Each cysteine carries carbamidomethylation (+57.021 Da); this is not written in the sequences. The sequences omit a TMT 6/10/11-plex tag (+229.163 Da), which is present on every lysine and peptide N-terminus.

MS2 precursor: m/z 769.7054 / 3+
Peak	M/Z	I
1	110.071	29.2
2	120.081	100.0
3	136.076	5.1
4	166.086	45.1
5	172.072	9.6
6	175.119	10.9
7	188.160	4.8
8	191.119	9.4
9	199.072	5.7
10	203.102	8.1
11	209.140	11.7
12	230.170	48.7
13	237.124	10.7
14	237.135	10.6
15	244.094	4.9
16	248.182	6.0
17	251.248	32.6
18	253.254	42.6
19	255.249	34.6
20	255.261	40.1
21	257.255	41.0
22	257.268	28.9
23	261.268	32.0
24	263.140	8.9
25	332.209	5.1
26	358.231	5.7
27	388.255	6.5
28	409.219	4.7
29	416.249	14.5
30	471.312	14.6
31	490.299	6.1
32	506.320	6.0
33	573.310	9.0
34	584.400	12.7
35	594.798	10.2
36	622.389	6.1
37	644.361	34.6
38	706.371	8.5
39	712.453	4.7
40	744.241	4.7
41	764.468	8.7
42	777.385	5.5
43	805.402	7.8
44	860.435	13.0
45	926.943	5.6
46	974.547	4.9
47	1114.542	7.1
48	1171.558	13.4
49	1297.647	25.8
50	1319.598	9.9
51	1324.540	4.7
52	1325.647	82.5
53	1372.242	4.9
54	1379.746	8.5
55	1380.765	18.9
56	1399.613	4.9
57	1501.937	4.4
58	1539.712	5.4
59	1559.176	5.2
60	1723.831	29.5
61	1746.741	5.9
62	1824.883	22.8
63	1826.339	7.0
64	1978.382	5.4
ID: WIDTDRDGHINGNEFAAF (confidence 99%)
Elemental formula: C100[13C]4H148N27[15N]O32; Monoisotopic mass: 2306.0919 Da; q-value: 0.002; Specificity: one end was not made by the enzyme; Residues the ladder does not order: I2-D3, T4-D5, R6-G8, I10-G12, F15-A16
Interpreted peaks:
m/z 110.071: H immonium
m/z 120.081: F immonium
m/z 166.086: y1+
m/z 230.170: tag ion
m/z 237.124: y2+
m/z 388.255: a1+
m/z 416.249: b1+
m/z 594.798: b8++
m/z 644.361: b3+
m/z 805.402: b12++
m/z 860.435: b5+
m/z 926.943: b14++
m/z 1114.542: b7-NH3+
m/z 1171.558: b8-NH3+
m/z 1297.647: a9+
m/z 1325.647: b9+
m/z 1723.831: b13+

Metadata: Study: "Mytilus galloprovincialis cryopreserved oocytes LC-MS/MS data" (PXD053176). The sample was prepared from Mytilus galloprovincialis. The sample: material: oocytes; multiplexed conditions: seawater control, DMSO 1.5 M, ethylene glycol 1.5 M, each cryoprotectant with flash freezing or monitored slow freezing; fraction: 4. Digested with trypsin. Analysis was carried out on LTQ Orbitrap Elite.